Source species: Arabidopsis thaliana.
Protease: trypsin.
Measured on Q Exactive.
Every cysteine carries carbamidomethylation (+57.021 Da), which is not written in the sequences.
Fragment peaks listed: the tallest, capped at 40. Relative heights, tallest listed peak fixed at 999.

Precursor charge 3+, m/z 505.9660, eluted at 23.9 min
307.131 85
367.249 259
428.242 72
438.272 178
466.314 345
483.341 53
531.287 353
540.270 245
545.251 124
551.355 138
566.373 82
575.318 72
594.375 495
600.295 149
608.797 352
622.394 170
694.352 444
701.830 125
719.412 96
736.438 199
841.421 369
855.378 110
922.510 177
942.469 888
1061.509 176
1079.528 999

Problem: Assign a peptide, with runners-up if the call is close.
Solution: RPIVQWNAIYKK
Match confidence: 0.99

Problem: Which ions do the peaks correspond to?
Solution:
b5 594.375
b4 466.314
b3 367.249
y6 736.438
y3 438.272
y7 922.510
y5 622.394
y4 551.355
y6-NH3 719.412
y9++ 575.318

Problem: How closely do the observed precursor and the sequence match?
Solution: Calculated m/z: 505.9647; error: +2.6 ppm.